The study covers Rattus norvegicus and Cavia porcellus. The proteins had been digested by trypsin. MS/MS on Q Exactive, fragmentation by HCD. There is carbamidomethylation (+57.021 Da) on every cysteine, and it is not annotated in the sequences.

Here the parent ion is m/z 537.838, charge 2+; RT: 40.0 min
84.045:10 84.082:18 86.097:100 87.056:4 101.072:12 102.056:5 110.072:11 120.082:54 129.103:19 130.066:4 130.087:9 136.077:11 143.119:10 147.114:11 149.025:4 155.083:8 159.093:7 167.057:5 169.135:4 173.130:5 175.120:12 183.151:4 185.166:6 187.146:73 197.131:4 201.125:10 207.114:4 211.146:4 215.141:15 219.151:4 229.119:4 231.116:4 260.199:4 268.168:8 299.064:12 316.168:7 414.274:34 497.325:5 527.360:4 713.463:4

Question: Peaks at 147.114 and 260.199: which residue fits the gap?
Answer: A difference of 113.085 is observed; it matches leucine or isoleucine (L/I), residue mass 113.084.

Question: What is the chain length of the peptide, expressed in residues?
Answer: It contains 10 residues.

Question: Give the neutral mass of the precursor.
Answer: Mass (neutral) 1073.661 Da, computed as (m/z − 1.00728) × 2.

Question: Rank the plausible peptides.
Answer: TLFSVLPGLK (confidence 0.99)

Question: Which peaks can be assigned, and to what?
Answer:
mz,ion
86.097,immonium L/I
187.146,a2
120.082,immonium F
414.274,y4
129.103,y1-H2O
84.082,immonium K-NH3
215.141,b2
147.114,y1
130.087,y1-NH3
268.168,int LPG
155.083,int PG
183.151,int LP-CO
197.131,b2-H2O
527.360,y5
713.463,y7
260.199,y2
211.146,int LP

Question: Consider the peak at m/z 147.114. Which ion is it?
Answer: Identity of m/z 147.114: y1 - the last residue (K), charge 1+.

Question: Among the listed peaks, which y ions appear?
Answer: y1, y2, y4, y5 and y7.